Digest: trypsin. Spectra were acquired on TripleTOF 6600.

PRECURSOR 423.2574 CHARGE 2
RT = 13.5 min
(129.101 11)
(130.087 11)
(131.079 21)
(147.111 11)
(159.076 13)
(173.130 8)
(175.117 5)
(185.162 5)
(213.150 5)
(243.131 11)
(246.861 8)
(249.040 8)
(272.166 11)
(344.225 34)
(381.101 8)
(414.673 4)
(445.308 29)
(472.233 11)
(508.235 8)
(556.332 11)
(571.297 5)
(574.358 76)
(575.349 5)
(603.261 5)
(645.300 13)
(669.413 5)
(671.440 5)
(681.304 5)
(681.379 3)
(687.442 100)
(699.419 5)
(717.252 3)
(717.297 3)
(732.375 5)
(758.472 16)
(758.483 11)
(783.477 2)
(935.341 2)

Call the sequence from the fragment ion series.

The precursor appears at m/z 423.2574 with charge 2+; its neutral mass is 844.500 Da.

y series, reading in from the C-terminus, initial value water plus a proton (19.018):
y1 147.111: +128.093 = K
y(n) 445.308: +298.197 = a stretch that the mass alone does not identify
y(n) 574.358: +129.050 = E
y(n) 687.442: +113.084 = L/I
y(n) 758.472: +71.030 = A
The whole peptide (MH+) lies 87.04 above the last y ion, matching S

With a proton (1.007) as the starting point, the b ladder from the N-terminus reads:
b2 159.076: +158.069 = a gap that could be A + S, or G + T
b3 272.166: +113.090 = L/I
b5 472.233: +200.067 = a gap that could be A + E
b6 571.297: +99.064 = V
From the last b ion to the whole peptide (MH+ - H2O): 256.20 = possibly K + K

Across the two ladders, b 472.233 to the complement of y 445.308: 71.03 = A
Across the two ladders, b 571.297 to the complement of y 147.111: 128.11 = K

The match is SAIEAVKK (calculated mass 844.502 Da). Telling L from I takes more than these masses.

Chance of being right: 99%
Interpreted peaks: 129.101 -> y1-18; 130.087 -> y1-17; 131.079 -> a2; 147.111 -> y1; 159.076 -> b2; 243.131 -> internal IE; 272.166 -> b3; 344.225 -> y6^2+; 445.308 -> y4; 472.233 -> b5; 571.297 -> b6; 574.358 -> y5; 687.442 -> y6; 758.472 -> y7